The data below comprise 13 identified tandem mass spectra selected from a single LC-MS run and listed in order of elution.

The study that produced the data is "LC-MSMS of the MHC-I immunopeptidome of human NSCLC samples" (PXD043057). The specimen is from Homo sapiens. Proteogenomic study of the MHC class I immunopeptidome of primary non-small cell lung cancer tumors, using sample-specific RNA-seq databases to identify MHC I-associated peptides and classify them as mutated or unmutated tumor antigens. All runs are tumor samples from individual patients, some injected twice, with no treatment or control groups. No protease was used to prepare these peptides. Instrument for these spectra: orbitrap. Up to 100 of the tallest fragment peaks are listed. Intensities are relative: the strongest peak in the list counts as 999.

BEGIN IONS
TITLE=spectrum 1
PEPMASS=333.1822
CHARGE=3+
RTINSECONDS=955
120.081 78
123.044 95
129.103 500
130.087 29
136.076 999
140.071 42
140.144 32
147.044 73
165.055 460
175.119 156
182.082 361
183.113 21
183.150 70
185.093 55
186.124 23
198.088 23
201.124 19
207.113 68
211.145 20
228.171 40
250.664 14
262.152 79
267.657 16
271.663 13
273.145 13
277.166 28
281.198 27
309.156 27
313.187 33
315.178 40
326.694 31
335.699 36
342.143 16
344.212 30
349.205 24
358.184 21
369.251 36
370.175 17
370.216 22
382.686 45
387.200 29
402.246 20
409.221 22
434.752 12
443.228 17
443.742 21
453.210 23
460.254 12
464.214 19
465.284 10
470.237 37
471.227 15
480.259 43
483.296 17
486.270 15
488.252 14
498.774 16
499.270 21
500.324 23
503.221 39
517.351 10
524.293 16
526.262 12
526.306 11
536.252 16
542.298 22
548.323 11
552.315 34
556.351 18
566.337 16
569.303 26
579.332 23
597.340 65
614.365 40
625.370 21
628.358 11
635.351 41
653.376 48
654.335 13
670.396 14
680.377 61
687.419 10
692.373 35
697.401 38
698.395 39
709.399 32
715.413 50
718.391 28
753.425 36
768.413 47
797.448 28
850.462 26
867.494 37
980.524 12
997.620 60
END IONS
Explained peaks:
m/z 136.076: imm Y
m/z 182.082: y1+
m/z 597.340: b6-NH3+
m/z 715.413: b7+
m/z 614.365: b6+
m/z 228.171: b2+
m/z 697.401: b7-H2O+
m/z 387.200: int(KGSN)
m/z 349.205: b7-H2O++
m/z 500.324: b5+
m/z 499.270: parent++
m/z 211.145: b2-NH3+
m/z 483.296: b5-NH3+
m/z 250.664: b5++
m/z 687.419: a7+
Candidates, best first:
1. KVKGSNTTY [very high, 99%]
PTMs: none; Backbone bonds with an ion: 5 of 8; Protein: Mth938 domain-containing protein (AAMDC, Q9H7C9); Neutral mass: 996.525 Da

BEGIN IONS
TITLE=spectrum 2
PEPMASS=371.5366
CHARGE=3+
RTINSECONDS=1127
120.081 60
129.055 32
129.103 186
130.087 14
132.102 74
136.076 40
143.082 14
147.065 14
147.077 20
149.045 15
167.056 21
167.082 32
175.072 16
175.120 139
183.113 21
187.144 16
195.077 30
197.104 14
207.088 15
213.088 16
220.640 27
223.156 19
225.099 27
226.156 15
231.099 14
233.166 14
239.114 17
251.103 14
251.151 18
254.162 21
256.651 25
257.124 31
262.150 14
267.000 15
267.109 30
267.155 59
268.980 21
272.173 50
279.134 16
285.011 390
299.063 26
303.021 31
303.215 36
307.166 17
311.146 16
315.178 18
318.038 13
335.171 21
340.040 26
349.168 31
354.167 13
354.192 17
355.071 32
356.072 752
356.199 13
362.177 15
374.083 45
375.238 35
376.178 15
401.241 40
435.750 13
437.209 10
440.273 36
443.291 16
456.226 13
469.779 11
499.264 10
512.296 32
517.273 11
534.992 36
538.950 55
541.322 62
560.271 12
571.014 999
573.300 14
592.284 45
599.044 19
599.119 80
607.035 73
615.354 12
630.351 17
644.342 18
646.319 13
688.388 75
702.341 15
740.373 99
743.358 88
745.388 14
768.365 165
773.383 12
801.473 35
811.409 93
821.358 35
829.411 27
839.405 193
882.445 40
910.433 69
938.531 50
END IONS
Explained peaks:
m/z 175.120: y1+
m/z 688.388: y5+
m/z 541.322: y4+
m/z 120.081: imm F
m/z 938.531: y7+
m/z 401.241: y6++
m/z 440.273: y3+
m/z 303.215: y2+
m/z 801.473: y6+
m/z 220.640: y3++
m/z 147.077: a2+
m/z 175.072: b2+
Candidates, best first:
1. SSHLFTHKR [high, 90%]
PTMs: none; Backbone bonds with an ion: 7 of 8; Protein: Zinc finger protein 697 (ZNF697, Q5TEC3); Neutral mass: 1111.588 Da

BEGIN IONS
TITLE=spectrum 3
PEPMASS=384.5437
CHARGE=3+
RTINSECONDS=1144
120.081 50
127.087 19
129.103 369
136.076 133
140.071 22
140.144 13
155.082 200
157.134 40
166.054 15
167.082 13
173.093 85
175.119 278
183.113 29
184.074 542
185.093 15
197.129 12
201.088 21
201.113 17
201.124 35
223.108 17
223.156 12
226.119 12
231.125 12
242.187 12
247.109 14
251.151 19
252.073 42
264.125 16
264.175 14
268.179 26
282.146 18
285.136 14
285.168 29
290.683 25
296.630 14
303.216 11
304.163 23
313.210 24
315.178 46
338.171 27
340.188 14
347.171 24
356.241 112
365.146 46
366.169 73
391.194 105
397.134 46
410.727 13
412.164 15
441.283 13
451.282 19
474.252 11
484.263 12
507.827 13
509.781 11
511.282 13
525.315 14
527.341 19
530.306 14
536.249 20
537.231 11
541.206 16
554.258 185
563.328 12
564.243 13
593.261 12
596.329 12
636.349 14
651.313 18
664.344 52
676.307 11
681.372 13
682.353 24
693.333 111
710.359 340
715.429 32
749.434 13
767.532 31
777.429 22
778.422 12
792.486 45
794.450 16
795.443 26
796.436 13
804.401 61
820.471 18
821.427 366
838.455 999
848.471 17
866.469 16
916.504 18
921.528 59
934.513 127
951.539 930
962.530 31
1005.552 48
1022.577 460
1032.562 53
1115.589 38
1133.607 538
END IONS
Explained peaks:
m/z 838.455: y6+
m/z 951.539: y7+
m/z 1022.577: y8+
m/z 821.427: y6-NH3+
m/z 710.359: y5+
m/z 175.119: y1+
m/z 554.258: y4+
m/z 136.076: imm Y
m/z 934.513: y7-NH3+
m/z 693.333: y5-NH3+
m/z 391.194: y3+
m/z 173.093: a2+
m/z 1005.552: y8-NH3+
m/z 290.683: b5-H2O++
m/z 347.171: y5-NH3++
m/z 304.163: y2+
m/z 201.088: b2+
m/z 536.249: y4-H2O+
m/z 820.471: a7+
m/z 848.471: b7+
m/z 410.727: y6-H2O++
m/z 242.187: int(LK)
m/z 537.231: y4-NH3+
Candidates, best first:
1. EALKRYSER [very high, 99%]
PTMs: none; Backbone bonds with an ion: 8 of 8; Protein: Protein zyg-11 homolog B (ZYG11B, Q9C0D3); Neutral mass: 1150.609 Da

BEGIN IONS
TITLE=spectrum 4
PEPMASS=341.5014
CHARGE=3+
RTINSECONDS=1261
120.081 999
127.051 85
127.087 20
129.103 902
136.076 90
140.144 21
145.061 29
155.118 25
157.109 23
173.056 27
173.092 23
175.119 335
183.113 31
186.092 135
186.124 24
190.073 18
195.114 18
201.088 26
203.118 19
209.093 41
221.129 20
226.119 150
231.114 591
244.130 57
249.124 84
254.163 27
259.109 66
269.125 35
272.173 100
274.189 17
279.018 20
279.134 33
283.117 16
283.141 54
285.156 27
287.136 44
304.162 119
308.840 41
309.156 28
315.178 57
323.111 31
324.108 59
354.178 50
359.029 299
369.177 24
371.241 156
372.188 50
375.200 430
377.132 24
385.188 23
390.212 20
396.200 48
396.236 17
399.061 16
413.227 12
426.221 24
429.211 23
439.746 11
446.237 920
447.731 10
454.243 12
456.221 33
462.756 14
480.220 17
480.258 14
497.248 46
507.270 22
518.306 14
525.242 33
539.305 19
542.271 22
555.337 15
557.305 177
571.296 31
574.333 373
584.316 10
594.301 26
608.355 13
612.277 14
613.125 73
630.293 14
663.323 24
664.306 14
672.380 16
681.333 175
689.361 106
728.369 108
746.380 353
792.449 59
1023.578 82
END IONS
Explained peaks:
m/z 120.081: imm F
m/z 446.237: y4+
m/z 375.200: y3+
m/z 574.333: y5+
m/z 746.380: y7+
m/z 175.119: y1+
m/z 557.305: y5-NH3+
m/z 304.162: y2+
m/z 728.369: y7-H2O+
m/z 689.361: y6+
m/z 249.124: a2+
m/z 259.109: b2-H2O+
m/z 244.130: int(DK)
m/z 372.188: int(GDKA)
m/z 287.136: y2-NH3+
m/z 145.061: int(GD-CO)
m/z 173.056: int(GD)
m/z 201.088: int(AE)
m/z 173.092: int(AE-CO)
m/z 429.211: y4-NH3+
m/z 157.109: y1-H2O+
m/z 630.293: b6-H2O+
Candidates, best first:
1. EFGDKAAER [very high, 99%]
PTMs: none; Backbone bonds with an ion: 7 of 8; Neutral mass: 1021.482 Da

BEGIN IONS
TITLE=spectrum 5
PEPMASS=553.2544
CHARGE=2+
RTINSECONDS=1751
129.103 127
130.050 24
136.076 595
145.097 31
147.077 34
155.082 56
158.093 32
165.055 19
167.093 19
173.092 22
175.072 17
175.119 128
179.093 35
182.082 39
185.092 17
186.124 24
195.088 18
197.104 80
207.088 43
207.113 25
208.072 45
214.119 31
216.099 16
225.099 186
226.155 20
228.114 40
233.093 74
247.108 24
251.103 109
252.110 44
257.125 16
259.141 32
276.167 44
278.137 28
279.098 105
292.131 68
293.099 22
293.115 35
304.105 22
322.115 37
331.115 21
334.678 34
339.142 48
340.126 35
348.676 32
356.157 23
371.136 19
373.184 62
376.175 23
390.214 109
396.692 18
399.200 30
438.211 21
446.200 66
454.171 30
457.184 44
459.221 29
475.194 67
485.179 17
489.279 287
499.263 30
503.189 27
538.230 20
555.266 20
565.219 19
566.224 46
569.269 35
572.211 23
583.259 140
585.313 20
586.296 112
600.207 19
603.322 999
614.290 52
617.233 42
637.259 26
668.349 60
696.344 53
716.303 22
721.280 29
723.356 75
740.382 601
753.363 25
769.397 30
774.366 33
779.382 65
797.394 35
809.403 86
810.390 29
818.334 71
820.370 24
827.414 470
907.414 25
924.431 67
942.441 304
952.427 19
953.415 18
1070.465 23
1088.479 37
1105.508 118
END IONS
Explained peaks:
m/z 603.322: y5+
m/z 740.382: y6+
m/z 136.076: imm Y
m/z 827.414: y7+
m/z 942.441: y8+
m/z 489.279: y4+
m/z 225.099: int(SH)
m/z 175.119: y1+
m/z 1105.508: parent+
m/z 586.296: y5-NH3+
m/z 251.103: a2+
m/z 390.214: y3+
m/z 279.098: b2+
m/z 809.403: y7-H2O+
m/z 197.104: int(SH-CO)
m/z 723.356: y6-NH3+
m/z 924.431: y8-H2O+
m/z 475.194: a4+
m/z 373.184: y3-NH3+
m/z 339.142: int(SHN)
m/z 252.110: int(HN)
m/z 276.167: y2+
m/z 207.088: int(SH-H2O)
m/z 617.233: b5+
m/z 322.115: int(DSH-H2O)
m/z 340.126: int(DSH)
m/z 259.141: y2-NH3+
m/z 158.093: y1-NH3+
m/z 214.119: int(NV)
m/z 454.171: int(DSHN)
m/z 810.390: y7-NH3+
m/z 503.189: b4+
m/z 186.124: int(NV-CO)
m/z 716.303: b6+
m/z 438.211: int(SHNV)
m/z 585.313: y5-H2O+
m/z 600.207: b5-NH3+
m/z 485.179: b4-H2O+
m/z 216.099: int(NT)
Candidates, best first:
1. YDSHNVNTR [very high, 99%]
PTMs: none; Backbone bonds with an ion: 8 of 8; Protein: Alpha-actinin-4 (ACTN4, O43707); Neutral mass: 1104.494 Da

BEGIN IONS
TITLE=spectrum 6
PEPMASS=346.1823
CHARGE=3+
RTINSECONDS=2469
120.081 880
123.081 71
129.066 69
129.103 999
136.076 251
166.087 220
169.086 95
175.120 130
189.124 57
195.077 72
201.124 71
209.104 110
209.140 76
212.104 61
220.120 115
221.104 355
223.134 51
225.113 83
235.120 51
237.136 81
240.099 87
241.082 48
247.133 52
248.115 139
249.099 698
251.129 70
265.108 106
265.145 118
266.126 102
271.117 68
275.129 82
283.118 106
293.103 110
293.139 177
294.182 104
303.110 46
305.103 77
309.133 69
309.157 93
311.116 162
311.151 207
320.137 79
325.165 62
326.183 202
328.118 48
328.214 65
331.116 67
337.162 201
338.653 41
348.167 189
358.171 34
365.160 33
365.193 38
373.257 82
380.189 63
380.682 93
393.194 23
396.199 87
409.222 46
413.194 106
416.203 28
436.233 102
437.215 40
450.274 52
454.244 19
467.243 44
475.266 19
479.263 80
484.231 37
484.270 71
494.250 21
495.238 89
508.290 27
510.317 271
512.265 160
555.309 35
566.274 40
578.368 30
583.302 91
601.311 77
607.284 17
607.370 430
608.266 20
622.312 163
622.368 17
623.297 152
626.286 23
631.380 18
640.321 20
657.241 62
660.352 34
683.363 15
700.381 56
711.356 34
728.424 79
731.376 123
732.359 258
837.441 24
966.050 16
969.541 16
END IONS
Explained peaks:
m/z 120.081: imm F
m/z 326.183: y3+
m/z 337.162: b3+
m/z 436.233: b4+
m/z 169.086: b3++
m/z 583.302: b5+
m/z 320.137: b3-NH3+
m/z 601.311: y5+
m/z 189.124: y2+
m/z 700.381: y6+
m/z 566.274: b5-NH3+
m/z 437.215: y4-NH3+
m/z 555.309: a5+
m/z 711.356: b6+
m/z 416.203: b7-NH3++
m/z 837.441: y7+
m/z 454.244: y4+
m/z 683.363: a6+
Candidates, best first:
1. AQHVFQHAV [very high, 99%]
PTMs: none; Backbone bonds with an ion: 6 of 8; Protein: Bleomycin hydrolase (BLMH, Q13867); Neutral mass: 1035.525 Da

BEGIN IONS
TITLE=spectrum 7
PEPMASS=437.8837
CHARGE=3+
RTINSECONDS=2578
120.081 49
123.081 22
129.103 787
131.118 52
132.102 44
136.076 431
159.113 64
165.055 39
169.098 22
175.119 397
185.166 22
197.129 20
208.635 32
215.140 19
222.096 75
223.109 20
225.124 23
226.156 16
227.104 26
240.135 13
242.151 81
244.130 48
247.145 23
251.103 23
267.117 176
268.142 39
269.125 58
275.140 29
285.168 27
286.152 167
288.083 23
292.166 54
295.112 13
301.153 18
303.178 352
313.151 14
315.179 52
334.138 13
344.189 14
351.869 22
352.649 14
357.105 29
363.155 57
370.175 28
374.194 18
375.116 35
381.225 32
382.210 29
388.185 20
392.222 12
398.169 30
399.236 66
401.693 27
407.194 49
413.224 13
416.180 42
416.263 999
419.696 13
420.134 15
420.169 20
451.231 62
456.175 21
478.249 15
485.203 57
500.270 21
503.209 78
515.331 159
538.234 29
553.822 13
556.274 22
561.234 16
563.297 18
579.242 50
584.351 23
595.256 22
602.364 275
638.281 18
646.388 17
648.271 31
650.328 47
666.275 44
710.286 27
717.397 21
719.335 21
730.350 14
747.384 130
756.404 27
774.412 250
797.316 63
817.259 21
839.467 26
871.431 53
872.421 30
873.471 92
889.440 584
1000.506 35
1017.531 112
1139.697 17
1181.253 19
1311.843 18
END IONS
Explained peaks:
m/z 416.263: y3+
m/z 889.440: y8+
m/z 136.076: imm Y
m/z 175.119: y1+
m/z 303.178: y2+
m/z 602.364: y5+
m/z 774.412: y7+
m/z 267.117: a2+
m/z 286.152: y2-NH3+
m/z 515.331: y4+
m/z 1017.531: y9+
m/z 242.151: int(LQ)
m/z 399.236: y3-NH3+
m/z 797.316: b7+
m/z 292.166: int(YK)
m/z 871.431: y8-H2O+
m/z 407.194: int(YKD)
m/z 244.130: int(KD)
m/z 416.180: int(KDGD)
m/z 1000.506: y9-NH3+
m/z 375.116: int(DGDS)
m/z 208.635: y3++
m/z 872.421: y8-NH3+
m/z 538.234: b4+
m/z 756.404: y7-H2O+
m/z 710.286: b6+
m/z 285.168: y2-H2O+
m/z 288.083: int(DGD)
m/z 584.351: y5-H2O+
m/z 595.256: b5+
m/z 717.397: y6+
m/z 500.270: y9-H2O++
m/z 301.153: int(KDG)
m/z 295.112: b2+
Candidates, best first:
1. MYKDGDSVLQR [very high, 99%]
PTMs: none; Backbone bonds with an ion: 9 of 10; Protein: DENN domain-containing protein 1C (DENND1C, Q8IV53); Neutral mass: 1310.629 Da

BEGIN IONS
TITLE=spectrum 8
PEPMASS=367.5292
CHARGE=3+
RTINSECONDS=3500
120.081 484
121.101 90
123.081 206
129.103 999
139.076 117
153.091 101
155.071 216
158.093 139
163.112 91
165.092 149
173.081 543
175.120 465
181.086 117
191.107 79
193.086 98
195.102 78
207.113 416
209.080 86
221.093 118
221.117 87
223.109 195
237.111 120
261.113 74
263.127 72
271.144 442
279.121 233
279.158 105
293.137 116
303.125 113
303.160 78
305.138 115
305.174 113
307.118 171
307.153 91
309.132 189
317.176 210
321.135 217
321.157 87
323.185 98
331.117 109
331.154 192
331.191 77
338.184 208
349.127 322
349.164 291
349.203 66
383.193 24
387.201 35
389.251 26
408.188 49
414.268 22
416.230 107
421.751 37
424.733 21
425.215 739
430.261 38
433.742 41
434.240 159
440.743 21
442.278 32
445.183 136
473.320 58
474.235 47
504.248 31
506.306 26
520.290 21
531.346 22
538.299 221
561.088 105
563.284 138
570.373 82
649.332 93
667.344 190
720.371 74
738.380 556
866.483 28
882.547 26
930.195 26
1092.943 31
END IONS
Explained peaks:
m/z 425.215: y3+
m/z 738.380: y6+
m/z 120.081: imm F
m/z 175.120: y1+
m/z 207.113: a2+
m/z 538.299: y4+
m/z 338.184: y2+
m/z 667.344: y5+
m/z 434.240: b4+
m/z 158.093: y1-NH3+
m/z 563.284: b5+
m/z 416.230: b4-H2O+
m/z 649.332: y5-H2O+
m/z 321.157: y2-NH3+
m/z 720.371: y6-H2O+
m/z 408.188: y3-NH3+
m/z 433.742: y7++
m/z 866.483: y7+
m/z 520.290: y4-H2O+
m/z 424.733: y7-H2O++
Candidates, best first:
1. SFKAELSYR [very high, 99%]
PTMs: none; Backbone bonds with an ion: 7 of 8; Protein: Src substrate cortactin (CTTN, Q14247); Neutral mass: 1099.566 Da

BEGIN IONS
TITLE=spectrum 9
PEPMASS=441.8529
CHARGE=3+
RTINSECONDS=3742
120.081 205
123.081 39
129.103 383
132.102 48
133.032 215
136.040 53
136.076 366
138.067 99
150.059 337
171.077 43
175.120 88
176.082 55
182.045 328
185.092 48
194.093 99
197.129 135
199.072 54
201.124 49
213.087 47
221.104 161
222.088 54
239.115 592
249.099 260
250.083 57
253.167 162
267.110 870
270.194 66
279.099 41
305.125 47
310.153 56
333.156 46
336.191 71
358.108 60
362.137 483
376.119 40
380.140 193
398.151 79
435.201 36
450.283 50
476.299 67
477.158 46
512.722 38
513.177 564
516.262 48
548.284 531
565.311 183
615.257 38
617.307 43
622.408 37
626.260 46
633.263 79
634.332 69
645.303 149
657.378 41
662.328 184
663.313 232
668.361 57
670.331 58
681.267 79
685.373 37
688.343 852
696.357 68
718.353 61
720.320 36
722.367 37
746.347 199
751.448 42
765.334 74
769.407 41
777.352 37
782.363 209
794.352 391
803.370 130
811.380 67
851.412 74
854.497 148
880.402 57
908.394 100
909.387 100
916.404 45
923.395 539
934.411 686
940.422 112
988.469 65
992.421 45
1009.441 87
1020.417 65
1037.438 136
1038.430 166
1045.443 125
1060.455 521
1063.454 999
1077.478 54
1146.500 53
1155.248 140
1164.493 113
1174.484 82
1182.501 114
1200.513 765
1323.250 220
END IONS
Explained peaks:
m/z 267.110: b2+
m/z 239.115: a2+
m/z 513.177: b4+
m/z 548.284: int(DIRY)
m/z 1060.455: b8+
m/z 794.352: y6-NH3+
m/z 136.076: imm Y
m/z 150.059: y1+
m/z 249.099: b2-H2O+
m/z 782.363: b6+
m/z 380.140: b3-H2O+
m/z 909.387: y7-NH3+
m/z 908.394: y7-H2O+
m/z 398.151: b3+
m/z 681.267: y5-NH3+
m/z 765.334: b6-NH3+
m/z 811.380: y6+
m/z 358.108: int(EMD-H2O)
m/z 516.262: int(MDIR)
m/z 626.260: b5+
m/z 376.119: int(EMD)
m/z 435.201: int(RYD)
Candidates, best first:
1. HEMDIRYDNM [very high, 99%]
PTMs: none; Backbone bonds with an ion: 7 of 9; Protein: Filamin-A (FLNA, P21333); Neutral mass: 1322.537 Da

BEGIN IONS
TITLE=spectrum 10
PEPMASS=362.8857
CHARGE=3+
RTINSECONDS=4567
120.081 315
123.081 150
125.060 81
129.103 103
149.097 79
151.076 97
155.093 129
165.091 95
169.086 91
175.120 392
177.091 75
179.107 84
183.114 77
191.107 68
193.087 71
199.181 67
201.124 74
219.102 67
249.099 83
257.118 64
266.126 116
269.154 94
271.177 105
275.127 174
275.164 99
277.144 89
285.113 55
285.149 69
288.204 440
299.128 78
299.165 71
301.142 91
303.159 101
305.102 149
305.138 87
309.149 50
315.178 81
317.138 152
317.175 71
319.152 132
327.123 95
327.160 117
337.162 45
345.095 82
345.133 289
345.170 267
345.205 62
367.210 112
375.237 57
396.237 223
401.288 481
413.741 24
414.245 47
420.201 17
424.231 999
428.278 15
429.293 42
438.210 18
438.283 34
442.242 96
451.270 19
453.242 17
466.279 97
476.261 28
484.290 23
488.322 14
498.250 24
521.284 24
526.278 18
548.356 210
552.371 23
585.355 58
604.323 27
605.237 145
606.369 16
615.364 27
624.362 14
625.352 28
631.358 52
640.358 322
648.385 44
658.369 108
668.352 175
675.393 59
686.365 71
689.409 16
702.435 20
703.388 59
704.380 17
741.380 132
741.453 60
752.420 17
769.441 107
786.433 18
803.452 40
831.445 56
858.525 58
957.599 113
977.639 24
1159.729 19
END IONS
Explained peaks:
m/z 424.231: b4-H2O+
m/z 401.288: y3+
m/z 288.204: y2+
m/z 175.120: y1+
m/z 120.081: imm F
m/z 548.356: y4+
m/z 668.352: b6-H2O+
m/z 957.599: y8+
m/z 367.210: b3-H2O+
m/z 658.369: a6+
m/z 271.177: y2-NH3+
m/z 442.242: b4+
m/z 201.124: a2+
m/z 686.365: b6+
m/z 858.525: y7+
m/z 414.245: a4+
m/z 521.284: b5-H2O+
m/z 702.435: y6+
Candidates, best first:
1. EVRGPFIIR [very high, 99%]
PTMs: none; Backbone bonds with an ion: 8 of 8; Protein: Protein VAC14 homolog (VAC14, Q08AM6); Neutral mass: 1085.635 Da

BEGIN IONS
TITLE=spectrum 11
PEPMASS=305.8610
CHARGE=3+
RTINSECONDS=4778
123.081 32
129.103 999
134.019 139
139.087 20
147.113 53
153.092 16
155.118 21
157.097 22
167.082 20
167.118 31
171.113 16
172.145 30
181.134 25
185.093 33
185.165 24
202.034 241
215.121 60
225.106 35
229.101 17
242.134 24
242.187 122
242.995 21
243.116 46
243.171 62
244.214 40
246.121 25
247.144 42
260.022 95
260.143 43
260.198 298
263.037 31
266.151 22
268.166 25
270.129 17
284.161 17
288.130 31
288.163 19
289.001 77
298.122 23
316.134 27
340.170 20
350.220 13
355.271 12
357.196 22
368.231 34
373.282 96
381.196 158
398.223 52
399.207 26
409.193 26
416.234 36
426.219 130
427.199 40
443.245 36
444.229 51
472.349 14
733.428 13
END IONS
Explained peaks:
m/z 260.198: y2+
m/z 426.219: b4-H2O+
m/z 242.187: y2-H2O+
m/z 373.282: y3+
m/z 243.171: y2-NH3+
m/z 444.229: b4+
m/z 243.116: b2-NH3+
m/z 260.143: b2+
m/z 427.199: b4-NH3+
m/z 416.234: a4+
m/z 316.134: int(MPS)
m/z 242.134: b2-H2O+
m/z 298.122: int(MPS-H2O)
m/z 266.151: int(PSV-H2O)
m/z 357.196: b3+
m/z 340.170: b3-NH3+
m/z 284.161: int(PSV)
m/z 472.349: y4+
m/z 355.271: y3-H2O+
Candidates, best first:
1. KMPSVIKI [very high, 99%]
PTMs: none; Backbone bonds with an ion: 5 of 7; Protein: Intermembrane lipid transfer protein VPS13B (VPS13B, Q7Z7G8); Neutral mass: 914.561 Da

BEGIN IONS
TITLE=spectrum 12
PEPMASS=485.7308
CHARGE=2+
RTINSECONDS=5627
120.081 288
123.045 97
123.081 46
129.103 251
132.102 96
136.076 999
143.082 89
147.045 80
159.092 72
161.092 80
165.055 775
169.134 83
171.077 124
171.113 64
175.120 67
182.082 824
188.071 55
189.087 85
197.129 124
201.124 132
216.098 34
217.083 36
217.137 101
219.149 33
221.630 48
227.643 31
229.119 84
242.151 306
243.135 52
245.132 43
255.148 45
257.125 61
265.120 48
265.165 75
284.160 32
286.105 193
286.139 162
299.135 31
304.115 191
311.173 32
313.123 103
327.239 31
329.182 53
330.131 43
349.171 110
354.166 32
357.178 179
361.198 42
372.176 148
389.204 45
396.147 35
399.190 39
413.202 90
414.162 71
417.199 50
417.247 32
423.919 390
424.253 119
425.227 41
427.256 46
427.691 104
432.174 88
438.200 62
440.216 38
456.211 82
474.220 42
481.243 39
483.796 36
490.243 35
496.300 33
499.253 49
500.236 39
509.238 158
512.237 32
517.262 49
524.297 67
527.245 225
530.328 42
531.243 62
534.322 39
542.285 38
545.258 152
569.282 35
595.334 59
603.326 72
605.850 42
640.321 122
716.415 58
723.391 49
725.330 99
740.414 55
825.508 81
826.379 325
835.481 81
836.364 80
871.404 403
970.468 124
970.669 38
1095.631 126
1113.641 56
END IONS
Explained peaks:
m/z 136.076: imm Y
m/z 182.082: y1+
m/z 242.151: int(IGA)
m/z 527.245: b6-H2O+
m/z 286.105: b3-H2O+
m/z 304.115: b3+
m/z 357.178: int(DIGA)
m/z 286.139: int(DIG)
m/z 545.258: b6+
m/z 171.077: b2-H2O+
m/z 313.123: y2+
m/z 189.087: b2+
m/z 456.211: b5-H2O+
m/z 161.092: a2+
m/z 417.199: b4+
m/z 517.262: a6+
m/z 389.204: a4+
m/z 474.220: b5+
m/z 399.190: b4-H2O+
Candidates, best first:
1. STDIGALMY [very high, 99%]
PTMs: none; Backbone bonds with an ion: 7 of 8; Protein: Interstitial collagenase (MMP1, P03956); Neutral mass: 969.447 Da

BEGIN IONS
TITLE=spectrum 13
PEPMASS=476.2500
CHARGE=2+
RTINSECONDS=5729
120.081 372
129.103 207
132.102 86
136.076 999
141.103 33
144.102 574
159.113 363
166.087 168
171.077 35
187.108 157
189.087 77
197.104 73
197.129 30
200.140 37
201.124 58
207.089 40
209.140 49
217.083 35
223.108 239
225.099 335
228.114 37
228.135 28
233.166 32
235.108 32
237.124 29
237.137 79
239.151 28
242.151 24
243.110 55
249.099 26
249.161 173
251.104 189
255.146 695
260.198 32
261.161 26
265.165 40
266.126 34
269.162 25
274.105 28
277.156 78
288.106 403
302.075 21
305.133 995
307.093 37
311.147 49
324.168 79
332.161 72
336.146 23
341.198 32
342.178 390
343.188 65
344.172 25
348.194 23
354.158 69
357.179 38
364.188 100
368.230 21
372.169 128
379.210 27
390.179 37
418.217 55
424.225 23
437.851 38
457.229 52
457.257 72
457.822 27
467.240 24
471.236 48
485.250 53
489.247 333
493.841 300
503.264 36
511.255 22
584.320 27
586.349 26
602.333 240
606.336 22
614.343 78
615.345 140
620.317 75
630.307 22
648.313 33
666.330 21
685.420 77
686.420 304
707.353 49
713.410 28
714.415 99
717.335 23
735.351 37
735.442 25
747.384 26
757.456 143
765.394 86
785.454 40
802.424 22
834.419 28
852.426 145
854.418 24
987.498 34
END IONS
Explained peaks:
m/z 136.076: imm Y
m/z 255.146: y2+
m/z 342.178: y3+
m/z 120.081: imm F
m/z 159.113: a2+
m/z 489.247: y4+
m/z 602.333: y5+
m/z 187.108: b2+
m/z 852.426: y7+
m/z 372.169: int(FSH)
m/z 364.188: int(SYL)
m/z 765.394: y6+
m/z 324.168: y3-H2O+
m/z 237.137: y2-H2O+
m/z 332.161: b3-H2O+
m/z 354.158: int(FSH-H2O)
m/z 485.250: int(LFSH)
m/z 471.236: y4-H2O+
m/z 834.419: b7+
m/z 584.320: y5-H2O+
m/z 747.384: y6-H2O+
m/z 348.194: int(LFS)
m/z 424.225: int(YLF)
m/z 511.255: int(SYLF)
Candidates, best first:
1. VSYLFSHV [very high, 99%]
PTMs: none; Backbone bonds with an ion: 7 of 7; Neutral mass: 950.485 Da